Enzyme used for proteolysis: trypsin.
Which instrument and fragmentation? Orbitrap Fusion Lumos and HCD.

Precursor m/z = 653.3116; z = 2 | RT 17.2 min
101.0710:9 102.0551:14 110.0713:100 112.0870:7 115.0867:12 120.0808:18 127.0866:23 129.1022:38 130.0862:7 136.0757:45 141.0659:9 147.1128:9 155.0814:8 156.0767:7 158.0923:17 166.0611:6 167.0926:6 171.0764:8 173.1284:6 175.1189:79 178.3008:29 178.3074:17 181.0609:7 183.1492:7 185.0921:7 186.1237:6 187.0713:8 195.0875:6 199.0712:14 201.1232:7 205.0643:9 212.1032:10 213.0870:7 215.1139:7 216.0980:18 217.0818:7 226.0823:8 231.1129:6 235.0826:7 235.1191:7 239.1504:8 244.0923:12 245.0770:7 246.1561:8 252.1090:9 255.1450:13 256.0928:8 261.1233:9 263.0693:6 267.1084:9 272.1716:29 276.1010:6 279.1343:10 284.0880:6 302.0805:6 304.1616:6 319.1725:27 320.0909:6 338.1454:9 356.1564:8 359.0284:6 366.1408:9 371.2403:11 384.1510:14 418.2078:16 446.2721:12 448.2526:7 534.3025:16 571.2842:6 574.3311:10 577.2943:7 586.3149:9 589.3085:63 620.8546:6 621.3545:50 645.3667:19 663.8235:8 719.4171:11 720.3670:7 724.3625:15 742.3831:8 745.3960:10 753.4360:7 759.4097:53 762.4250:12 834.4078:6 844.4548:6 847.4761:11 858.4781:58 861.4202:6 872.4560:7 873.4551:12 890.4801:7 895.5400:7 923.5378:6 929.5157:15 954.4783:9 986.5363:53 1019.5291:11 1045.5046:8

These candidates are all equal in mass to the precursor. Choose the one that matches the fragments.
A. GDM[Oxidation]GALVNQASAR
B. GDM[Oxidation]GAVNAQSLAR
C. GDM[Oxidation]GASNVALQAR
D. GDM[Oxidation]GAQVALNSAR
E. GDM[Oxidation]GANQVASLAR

B

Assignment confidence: 99%
Interpreted peaks:
mz,ion
101.0710,immonium Q
112.0870,immonium R-NH3
158.0923,y1-NH3
175.1189,y1
246.1561,y2
256.0928,b3-CH4SO
276.1010,internal M[Oxidation]GA
302.0805,b3-H2O
320.0909,b3
384.1510,b5-CH4SO
446.2721,y4
574.3311,y5
645.3667,y6
742.3831,y7-NH3
759.4097,y7
858.4781,y8
929.5157,y9
986.5363,y10